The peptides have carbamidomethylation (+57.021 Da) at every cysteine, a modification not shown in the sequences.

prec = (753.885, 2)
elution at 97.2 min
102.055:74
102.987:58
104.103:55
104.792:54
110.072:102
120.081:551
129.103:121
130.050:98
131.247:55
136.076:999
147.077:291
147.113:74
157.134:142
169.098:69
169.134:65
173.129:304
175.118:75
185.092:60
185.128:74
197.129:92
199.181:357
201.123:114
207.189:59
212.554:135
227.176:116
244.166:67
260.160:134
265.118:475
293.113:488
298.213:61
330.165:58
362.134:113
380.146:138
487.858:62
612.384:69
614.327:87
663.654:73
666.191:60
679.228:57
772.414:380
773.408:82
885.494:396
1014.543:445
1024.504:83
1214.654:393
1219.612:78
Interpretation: YESLELCRPVLQ (confidence 0.99)
Molecular formula: C66H107N17O21S | Protein: Clathrin heavy chain 1 (CLTC, Q00610) | Position in protein: 430-441 | Organism: Homo sapiens | Observed mass: 1505.755 Da | Residues the ladder does not order: Y1-E2, R8-V10
Peak annotations: y1 147.077 | y2 260.160 | y5 612.384 | y6 772.414 | y7 885.494 | y8 1014.543 | y10 1214.654 | b2 293.113 | b3 380.146 | y1-NH3 130.050 | b3-H2O 362.134 | a2 265.118 | PV-CO internal 169.134 | SL-CO internal 173.129 | PV internal 197.129 | SL internal 201.123 | ESL internal 330.165 | E immonium 102.055 | Y immonium 136.076

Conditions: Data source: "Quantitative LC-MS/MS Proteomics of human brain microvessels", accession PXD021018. Sample source (organism): Homo sapiens. Sample details: material: brain microvessels; extract: tryptic peptides (FASP). Peptides were generated by digestion with trypsin. Instrument: Q Exactive HF, HCD.